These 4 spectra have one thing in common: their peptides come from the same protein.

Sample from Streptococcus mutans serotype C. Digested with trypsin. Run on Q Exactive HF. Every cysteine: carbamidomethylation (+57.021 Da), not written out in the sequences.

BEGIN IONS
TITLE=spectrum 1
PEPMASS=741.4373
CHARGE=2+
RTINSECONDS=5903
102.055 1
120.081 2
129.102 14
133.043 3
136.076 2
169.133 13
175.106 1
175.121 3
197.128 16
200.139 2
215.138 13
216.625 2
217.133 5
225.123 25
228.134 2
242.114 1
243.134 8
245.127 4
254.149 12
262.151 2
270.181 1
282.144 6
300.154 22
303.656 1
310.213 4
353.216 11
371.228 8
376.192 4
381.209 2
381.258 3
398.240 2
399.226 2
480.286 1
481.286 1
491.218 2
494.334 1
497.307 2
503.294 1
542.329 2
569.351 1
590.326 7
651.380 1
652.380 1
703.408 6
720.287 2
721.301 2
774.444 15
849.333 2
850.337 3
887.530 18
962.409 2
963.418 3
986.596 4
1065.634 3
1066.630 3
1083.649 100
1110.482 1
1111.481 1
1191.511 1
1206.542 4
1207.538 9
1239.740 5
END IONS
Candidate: ELGVPVIALSQLSR (99%)
Assignments:
102.055 a1
169.133 int VP-CO
175.121 y1
197.128 int VP
215.138 a2
225.123 b2-H2O
243.134 b2
245.127 y2-NH3
254.149 int GVP
262.151 y2
270.181 int LGV
282.144 b3-H2O
300.154 b3
310.213 int PVI
353.216 int GVPV
371.228 a4
381.209 b4-H2O
399.226 b4
494.334 int PVIAL
503.294 y4
542.329 y10 2+
590.326 y5
703.408 y6
774.444 y7
887.530 y8
986.596 y9
1065.634 y10-H2O
1066.630 y10-NH3
1083.649 y10
1239.740 y12
Likely also present: QVVAVATACIPFLENDDSNR (3+, m/z 740.36): b2 228.134, y3 376.192, b4 398.240, y4 491.218, b5 497.307, y6 720.287, y7 849.333, y10 1206.542

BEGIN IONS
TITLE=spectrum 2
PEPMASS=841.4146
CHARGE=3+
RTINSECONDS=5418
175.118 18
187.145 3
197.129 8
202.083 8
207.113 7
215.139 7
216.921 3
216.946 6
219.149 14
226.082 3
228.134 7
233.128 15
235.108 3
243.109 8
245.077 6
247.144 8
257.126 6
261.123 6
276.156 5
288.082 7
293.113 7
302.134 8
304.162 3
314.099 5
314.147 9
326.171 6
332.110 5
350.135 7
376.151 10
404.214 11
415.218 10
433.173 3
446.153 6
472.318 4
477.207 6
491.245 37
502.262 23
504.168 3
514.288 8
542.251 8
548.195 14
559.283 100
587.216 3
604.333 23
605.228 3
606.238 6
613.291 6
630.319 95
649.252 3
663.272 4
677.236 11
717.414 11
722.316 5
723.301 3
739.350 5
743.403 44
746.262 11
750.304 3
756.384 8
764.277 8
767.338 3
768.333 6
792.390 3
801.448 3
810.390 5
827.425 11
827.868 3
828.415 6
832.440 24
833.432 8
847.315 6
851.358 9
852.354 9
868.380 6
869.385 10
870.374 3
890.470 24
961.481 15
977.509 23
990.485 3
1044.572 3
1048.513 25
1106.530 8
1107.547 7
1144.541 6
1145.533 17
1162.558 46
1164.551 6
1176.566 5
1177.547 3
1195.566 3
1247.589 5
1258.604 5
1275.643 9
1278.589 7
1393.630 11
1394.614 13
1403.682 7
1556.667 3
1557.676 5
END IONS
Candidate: LTEAVNQAYEGAINSEDIISGAEK (99%)
Assignments:
187.145 a2
197.129 b2-H2O
215.139 b2
276.156 y2
302.134 int TEA
314.099 int SED-H2O
314.147 int NQA
326.171 b3-H2O
332.110 int SED
350.135 int YEG
404.214 y4
415.218 b4
446.153 int NSED
477.207 int NQAY
491.245 y5
514.288 b5
604.333 y6
717.414 y7
756.384 b7
810.390 b8-NH3
827.425 b8
832.440 y8
961.481 y9
990.485 b9
1048.513 y10
1144.541 y11-H2O
1145.533 y11-NH3
1162.558 y11
1176.566 b11
1247.589 b12
1258.604 y12-NH3
1275.643 y12
Likely also present: FVQDNYTPYDGDESFLAGPTER (3+, m/z 841.05): y1 175.118, b2 247.144, y2 304.162, y4 502.262, y5 559.283, y6 630.319, y7 743.403, b6 767.338, b7 868.380, y8 890.470, y9 977.509, y12 1278.589, y13 1393.630

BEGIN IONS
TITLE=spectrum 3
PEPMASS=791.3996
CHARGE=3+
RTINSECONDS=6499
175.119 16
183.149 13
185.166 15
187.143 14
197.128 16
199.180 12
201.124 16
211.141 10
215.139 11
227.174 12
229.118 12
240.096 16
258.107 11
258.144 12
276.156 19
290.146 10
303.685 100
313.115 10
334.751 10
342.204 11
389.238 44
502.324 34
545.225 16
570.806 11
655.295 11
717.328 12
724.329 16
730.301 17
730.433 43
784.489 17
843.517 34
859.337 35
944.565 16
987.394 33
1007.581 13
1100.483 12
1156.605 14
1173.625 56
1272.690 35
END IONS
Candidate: GDKDEGQEQLVDNTIEVILEK (99%)
Assignments:
187.143 int TI-CO
197.128 int TI-H2O
199.180 int IL-CO
201.124 int EV-CO
215.139 int TI
227.174 int IL
229.118 int EV
240.096 int QE-H2O
258.107 int QE
258.144 y2-H2O
276.156 y2
342.204 int IEV
389.238 y3
502.324 y4
545.225 b5
730.301 b7
730.433 y6
843.517 y7
859.337 b8
944.565 y8
987.394 b9
1100.483 b10
1156.605 y10-NH3
1173.625 y10
1272.690 y11

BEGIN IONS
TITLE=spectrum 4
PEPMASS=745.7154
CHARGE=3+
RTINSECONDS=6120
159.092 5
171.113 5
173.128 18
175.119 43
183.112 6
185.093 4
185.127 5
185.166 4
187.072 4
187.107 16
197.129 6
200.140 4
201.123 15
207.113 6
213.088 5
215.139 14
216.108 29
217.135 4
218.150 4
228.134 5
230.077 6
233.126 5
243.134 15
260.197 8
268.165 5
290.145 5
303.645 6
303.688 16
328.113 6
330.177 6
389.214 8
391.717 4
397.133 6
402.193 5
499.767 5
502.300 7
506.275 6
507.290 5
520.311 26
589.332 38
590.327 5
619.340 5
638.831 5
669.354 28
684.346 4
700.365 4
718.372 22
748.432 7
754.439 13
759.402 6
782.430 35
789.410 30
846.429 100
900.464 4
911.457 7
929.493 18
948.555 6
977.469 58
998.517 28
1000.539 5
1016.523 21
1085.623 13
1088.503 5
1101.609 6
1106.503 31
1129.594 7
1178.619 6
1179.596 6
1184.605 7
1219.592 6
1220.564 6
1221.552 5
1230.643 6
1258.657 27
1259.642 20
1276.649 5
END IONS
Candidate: MNRPVAIFSLEMGAESLVDR (99%)
Assignments:
171.113 int VA
173.128 int SL-CO
175.119 y1
183.112 int SL-H2O
185.127 int AI
197.129 int PV
201.123 int SL
215.139 int LE-CO
243.134 int LE
268.165 int PVA
290.145 y2
389.214 y3
391.717 b7 2+
402.193 b3
499.767 b9-H2O 2+
502.300 y4
589.332 y5
669.354 b6
700.365 y6-H2O
718.372 y6
754.439 a7
782.430 b7
789.410 y7
846.429 y8
929.493 b8
977.469 y9
998.517 b9-H2O
1016.523 b9
1088.503 y10-H2O
1106.503 y10
1219.592 y11
1258.657 b11

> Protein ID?
Replicative DNA helicase (dnaB, A0AAX1K1S2).

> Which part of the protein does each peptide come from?
LTEAVNQAYEGAINSEDIISGAEK (122-145), MNRPVAIFSLEMGAESLVDR (231-250), ELGVPVIALSQLSR (352-365), GDKDEGQEQLVDNTIEVILEK (405-425).

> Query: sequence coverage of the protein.
Out of 454 residues, 79; that is 17%.